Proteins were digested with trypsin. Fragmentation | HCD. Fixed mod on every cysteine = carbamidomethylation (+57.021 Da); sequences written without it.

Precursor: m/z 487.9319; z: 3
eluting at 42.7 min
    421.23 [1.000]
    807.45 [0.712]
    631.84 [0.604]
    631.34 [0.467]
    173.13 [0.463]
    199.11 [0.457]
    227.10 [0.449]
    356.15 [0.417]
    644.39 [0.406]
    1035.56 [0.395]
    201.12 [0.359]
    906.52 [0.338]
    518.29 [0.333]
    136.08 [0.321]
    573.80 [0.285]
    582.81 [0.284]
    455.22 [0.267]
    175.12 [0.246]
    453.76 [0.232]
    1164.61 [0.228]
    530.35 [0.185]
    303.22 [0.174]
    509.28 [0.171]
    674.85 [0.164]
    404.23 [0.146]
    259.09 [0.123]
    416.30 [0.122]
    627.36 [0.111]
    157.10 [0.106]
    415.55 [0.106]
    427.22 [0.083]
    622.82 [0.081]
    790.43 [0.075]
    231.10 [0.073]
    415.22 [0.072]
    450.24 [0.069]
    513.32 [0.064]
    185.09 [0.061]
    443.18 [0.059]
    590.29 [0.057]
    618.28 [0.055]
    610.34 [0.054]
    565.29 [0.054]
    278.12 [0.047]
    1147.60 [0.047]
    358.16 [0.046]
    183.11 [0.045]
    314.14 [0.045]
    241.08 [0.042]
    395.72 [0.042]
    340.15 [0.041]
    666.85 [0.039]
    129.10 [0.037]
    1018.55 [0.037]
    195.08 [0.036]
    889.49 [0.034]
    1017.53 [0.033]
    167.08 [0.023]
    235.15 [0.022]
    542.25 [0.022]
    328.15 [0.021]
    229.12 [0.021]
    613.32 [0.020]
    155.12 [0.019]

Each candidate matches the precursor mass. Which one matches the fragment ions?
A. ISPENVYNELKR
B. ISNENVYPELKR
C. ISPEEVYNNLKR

Pick C, ISPEEVYNNLKR.

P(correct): 99%
Marked peaks: 175.12 is y1; 303.22 is y2; 416.30 is y3; 530.35 is y4; 644.39 is y5; 807.45 is y6; 404.23 is y6^2; 906.52 is y7; 453.76 is y7^2; 1035.56 is y8; 518.29 is y8^2; 1164.61 is y9; 582.81 is y9^2; 631.34 is y10^2; 421.23 is y10^3; 674.85 is y11^2; 450.24 is y11^3; 201.12 is b2; 427.22 is b4; 513.32 is y4-NH3; 627.36 is y5-NH3; 790.43 is y6-NH3; 395.72 is y6-NH3^2; 889.49 is y7-NH3; 1018.55 is y8-NH3; 509.28 is y8-H2O^2; 573.80 is y9-H2O^2; 622.82 is y10-NH3^2; 183.11 is b2-H2O; 173.13 is a2; 157.10 is internal SP-CO; 167.08 is internal SP-H2O; 185.09 is internal SP; 199.11 is internal PE-CO; 227.10 is internal PE; 229.12 is internal EV; 231.10 is internal EE-CO; 241.08 is internal EE-H2O; 259.09 is internal EE; 278.12 is internal YN; 314.14 is internal SPE; 340.15 is internal EEV-H2O; 356.15 is internal PEE; 358.16 is internal EEV; 443.18 is internal SPEE; 455.22 is internal PEEV; 618.28 is internal PEEVY; 136.08 is imm Y; 631.84 is y10^2 13C